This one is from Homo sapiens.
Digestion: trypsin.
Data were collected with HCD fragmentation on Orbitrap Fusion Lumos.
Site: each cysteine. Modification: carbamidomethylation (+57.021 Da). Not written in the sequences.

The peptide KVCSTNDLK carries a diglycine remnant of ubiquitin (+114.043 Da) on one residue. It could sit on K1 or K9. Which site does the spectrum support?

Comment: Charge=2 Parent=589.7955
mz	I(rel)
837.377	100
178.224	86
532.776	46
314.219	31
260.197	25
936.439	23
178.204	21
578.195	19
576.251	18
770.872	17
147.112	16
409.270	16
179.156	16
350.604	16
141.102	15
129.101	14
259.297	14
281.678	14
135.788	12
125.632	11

What is seen for y2 at 260.197, y7 at 837.377 and y8 at 936.439 fits K1 and does not fit K9. The position is K1, as in K(gg)VCSTNDLK.

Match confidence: 0.99
What each peak is: {"837.377": "y7", "314.219": "a2", "260.197": "y2", "936.439": "y8", "147.112": "y1", "129.101": "y1-H2O"}